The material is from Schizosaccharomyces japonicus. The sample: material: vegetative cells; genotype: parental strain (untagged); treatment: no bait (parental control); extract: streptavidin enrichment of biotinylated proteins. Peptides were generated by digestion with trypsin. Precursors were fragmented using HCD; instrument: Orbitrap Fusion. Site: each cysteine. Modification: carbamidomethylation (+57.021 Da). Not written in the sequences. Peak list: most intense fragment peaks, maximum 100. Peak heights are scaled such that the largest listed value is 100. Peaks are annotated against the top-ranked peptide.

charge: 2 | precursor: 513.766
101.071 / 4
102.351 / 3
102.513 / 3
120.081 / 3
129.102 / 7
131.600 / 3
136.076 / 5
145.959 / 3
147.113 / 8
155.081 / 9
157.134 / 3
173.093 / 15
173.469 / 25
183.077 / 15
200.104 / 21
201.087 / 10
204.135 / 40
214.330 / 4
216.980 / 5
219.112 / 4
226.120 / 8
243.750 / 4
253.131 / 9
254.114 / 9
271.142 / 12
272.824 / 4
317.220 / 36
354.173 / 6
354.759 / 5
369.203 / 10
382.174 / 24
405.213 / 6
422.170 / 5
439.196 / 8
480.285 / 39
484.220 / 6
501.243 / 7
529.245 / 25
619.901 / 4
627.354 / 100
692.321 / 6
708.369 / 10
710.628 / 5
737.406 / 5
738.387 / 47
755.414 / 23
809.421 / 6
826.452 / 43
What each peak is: y1 = 147.113 | y2 = 204.135 | y3 = 317.220 | y4 = 480.285 | y5 = 627.354 | y6 = 755.414 | y7 = 826.452 | b2 = 201.087 | y1-H2O = 129.102 | y6-NH3 = 738.387 | y7-NH3 = 809.421 | y7-NH3^2 = 405.213 | b2-H2O = 183.077 | b3-H2O = 254.114 | b4-H2O = 382.174 | b5-H2O = 529.245 | a2 = 173.093 | internal AQ = 200.104 | internal AAQ = 271.142 | immonium Q = 101.071 | immonium F = 120.081 | immonium Y = 136.076
Top candidate: EAAQFYLGK [99%]
Modifications: none; Backbone bonds with an ion: 7 of 8; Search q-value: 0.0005; Observed mass: 1025.517 Da; Order not shown by the fragments: E1-A2